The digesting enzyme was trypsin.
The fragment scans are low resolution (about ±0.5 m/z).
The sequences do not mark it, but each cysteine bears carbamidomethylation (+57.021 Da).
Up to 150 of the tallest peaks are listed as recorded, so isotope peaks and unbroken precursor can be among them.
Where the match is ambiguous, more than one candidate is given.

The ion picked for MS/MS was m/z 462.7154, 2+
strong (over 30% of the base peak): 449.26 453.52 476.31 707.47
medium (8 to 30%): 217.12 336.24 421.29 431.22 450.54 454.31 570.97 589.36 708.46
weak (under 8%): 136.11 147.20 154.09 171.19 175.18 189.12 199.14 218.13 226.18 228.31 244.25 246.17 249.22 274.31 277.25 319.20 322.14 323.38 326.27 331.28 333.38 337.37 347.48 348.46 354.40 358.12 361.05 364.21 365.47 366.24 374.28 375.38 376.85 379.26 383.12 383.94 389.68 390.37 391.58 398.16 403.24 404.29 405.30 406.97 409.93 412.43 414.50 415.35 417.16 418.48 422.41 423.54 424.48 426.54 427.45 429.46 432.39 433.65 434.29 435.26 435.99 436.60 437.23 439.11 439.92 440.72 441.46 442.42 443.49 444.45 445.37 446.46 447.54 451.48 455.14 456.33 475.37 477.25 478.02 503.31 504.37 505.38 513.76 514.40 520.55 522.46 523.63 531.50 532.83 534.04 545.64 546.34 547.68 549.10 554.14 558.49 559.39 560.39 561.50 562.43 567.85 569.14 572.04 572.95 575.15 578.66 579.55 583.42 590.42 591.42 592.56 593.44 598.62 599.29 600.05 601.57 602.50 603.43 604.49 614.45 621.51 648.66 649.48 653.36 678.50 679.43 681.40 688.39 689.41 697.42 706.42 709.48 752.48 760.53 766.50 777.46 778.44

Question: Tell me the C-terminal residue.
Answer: R (arginine).

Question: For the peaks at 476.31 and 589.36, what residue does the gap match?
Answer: Here the gap is 113.05, a match for leucine or isoleucine (L/I) with its residue mass of 113.08.

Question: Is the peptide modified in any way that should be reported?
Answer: Modified: yes (oxidation on M7).

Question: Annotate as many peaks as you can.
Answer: b3 336.24, a4 421.29, b4-H2O 431.22, b4-H2O 13C 432.39, b4 449.26, parent-H2O^2 453.52, y4 476.31, y4 13C 477.25, b5 546.34, y5 589.36, y5 13C 590.42

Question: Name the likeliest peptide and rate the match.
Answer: GDYIPGM[Oxidation]R [99%]